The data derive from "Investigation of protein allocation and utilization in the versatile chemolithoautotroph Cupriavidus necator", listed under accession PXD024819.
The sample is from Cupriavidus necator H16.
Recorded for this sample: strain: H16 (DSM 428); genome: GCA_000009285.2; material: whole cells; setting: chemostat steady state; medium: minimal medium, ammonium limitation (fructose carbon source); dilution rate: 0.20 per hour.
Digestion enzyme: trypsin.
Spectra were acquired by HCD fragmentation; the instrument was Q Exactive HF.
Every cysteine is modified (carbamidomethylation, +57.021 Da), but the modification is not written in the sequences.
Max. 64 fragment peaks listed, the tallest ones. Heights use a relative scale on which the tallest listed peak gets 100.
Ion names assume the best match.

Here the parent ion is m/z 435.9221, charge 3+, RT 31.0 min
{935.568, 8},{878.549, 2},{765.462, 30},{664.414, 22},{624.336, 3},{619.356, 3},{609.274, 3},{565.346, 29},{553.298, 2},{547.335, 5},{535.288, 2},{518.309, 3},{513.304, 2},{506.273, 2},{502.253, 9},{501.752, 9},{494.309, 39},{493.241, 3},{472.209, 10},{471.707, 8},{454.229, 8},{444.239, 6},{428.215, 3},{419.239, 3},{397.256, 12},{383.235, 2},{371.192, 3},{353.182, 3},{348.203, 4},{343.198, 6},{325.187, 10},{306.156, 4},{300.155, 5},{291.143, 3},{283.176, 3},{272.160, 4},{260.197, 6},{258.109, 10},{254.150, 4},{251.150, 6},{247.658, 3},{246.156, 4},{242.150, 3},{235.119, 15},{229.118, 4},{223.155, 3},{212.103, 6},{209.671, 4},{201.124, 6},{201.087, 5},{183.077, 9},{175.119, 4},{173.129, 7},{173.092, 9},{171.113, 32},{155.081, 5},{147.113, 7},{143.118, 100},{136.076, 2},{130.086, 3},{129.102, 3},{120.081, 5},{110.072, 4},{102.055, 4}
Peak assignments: 147.113 y1; 260.197 y2; 397.256 y3; 494.309 y4; 247.658 y4++; 565.346 y5; 283.176 y5++; 664.414 y6; 765.462 y7; 383.235 y7++; 878.549 y8; 935.568 y9; 171.113 b2; 300.155 b3; 371.192 b4; 428.215 b5; 129.102 y1-H2O; 130.086 y1-NH3; 353.182 b4-H2O; 624.336 b7-H2O; 143.118 a2; 272.160 a3; 343.198 a4; 173.092 int(EA-CO); 173.129 int(TV-CO); 183.077 int(EA-H2O); 201.087 int(EA); 201.124 int(TV); 223.155 int(HI-CO); 229.118 int(VE); 235.119 int(PH); 242.150 int(AGL); 251.150 int(HI); 258.109 int(EAG); 306.156 int(APH); 348.203 int(PHI); 419.239 int(APHI); 102.055 imm(E); 110.072 imm(H)
Potential peptides:
1. AVEAGLTVAPHIK (very high, 99%)
Mods: none | Theoretical neutral mass: 1304.7452 Da | Error: -0.6 ppm | Bond coverage: 11 of 12 | Source protein: Aconitate hydratase (acnA, Q0K8F1) | Organism: Cupriavidus necator | Neutral mass: 1304.744 Da | Residues whose order the peaks leave open: A1-V2